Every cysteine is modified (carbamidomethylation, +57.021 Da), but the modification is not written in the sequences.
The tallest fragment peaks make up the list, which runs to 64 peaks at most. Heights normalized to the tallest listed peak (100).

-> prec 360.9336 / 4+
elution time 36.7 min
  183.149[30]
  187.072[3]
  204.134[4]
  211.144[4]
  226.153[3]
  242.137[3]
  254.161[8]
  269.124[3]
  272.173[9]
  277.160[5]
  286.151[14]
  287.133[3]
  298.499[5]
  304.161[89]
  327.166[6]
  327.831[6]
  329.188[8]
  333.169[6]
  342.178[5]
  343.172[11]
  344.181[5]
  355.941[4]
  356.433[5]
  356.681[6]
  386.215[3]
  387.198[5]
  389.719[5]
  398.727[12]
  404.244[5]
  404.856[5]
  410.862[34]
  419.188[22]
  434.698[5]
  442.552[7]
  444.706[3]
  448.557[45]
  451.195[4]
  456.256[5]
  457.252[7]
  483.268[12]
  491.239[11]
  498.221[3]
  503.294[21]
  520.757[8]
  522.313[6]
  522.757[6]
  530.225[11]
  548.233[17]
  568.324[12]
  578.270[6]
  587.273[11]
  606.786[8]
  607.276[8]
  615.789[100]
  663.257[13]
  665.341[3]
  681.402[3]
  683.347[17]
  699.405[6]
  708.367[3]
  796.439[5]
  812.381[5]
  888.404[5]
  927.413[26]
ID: PLGERPKDEDER
Certainty: confident
PTMs: none
Formula: C59H97N19O23
Theoretical neutral mass: 1439.7005 Da
Explained intensity: 65%
Bonds covered: 9 of 11
Taxon: Homo sapiens
Order not shown by the fragments: P6-K7, E11-R12
Annotation:
  183.149[30] (a2+)
  187.072[3] (int(GE))
  204.134[4] (unknown)
  211.144[4] (b2+)
  226.153[3] (int(PK))
  242.137[3] (unknown)
  254.161[8] (int(RP))
  269.124[3] (unknown)
  272.173[9] (unknown)
  277.160[5] (b5++)
  286.151[14] (y2-H2O+)
  287.133[3] (y2-NH3+)
  298.499[5] (b8+++)
  304.161[89] (y2+)
  327.166[6] (unknown)
  327.831[6] (unknown)
  329.188[8] (unknown)
  333.169[6] (unknown)
  342.178[5] (unknown)
  343.172[11] (int(GER))
  344.181[5] (unknown)
  355.941[4] (unknown)
  356.433[5] (prec-H2O++++)
  356.681[6] (prec-H2O++++ iso1)
  386.215[3] (unknown)
  387.198[5] (unknown)
  389.719[5] (unknown)
  398.727[12] (unknown)
  404.244[5] (unknown)
  404.856[5] (unknown)
  410.862[34] (y10+++)
  419.188[22] (y3+)
  434.698[5] (unknown)
  442.552[7] (unknown)
  444.706[3] (y7++)
  448.557[45] (y11+++)
  451.195[4] (unknown)
  456.256[5] (int(LGER))
  457.252[7] (unknown)
  483.268[12] (unknown)
  491.239[11] (unknown)
  498.221[3] (unknown)
  503.294[21] (unknown)
  520.757[8] (unknown)
  522.313[6] (unknown)
  522.757[6] (y8++)
  530.225[11] (y4-H2O+)
  548.233[17] (y4+)
  568.324[12] (unknown)
  578.270[6] (y9-H2O++)
  587.273[11] (y9++)
  606.786[8] (y10-H2O++)
  607.276[8] (y10-NH3++)
  615.789[100] (y10++)
  663.257[13] (y5+)
  665.341[3] (unknown)
  681.402[3] (unknown)
  683.347[17] (unknown)
  699.405[6] (unknown)
  708.367[3] (unknown)
  796.439[5] (unknown)
  812.381[5] (unknown)
  888.404[5] (y7+)
  927.413[26] (unknown)

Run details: This one is from Homo sapiens. The proteins were cleaved with trypsin. The data were collected using HCD fragmentation.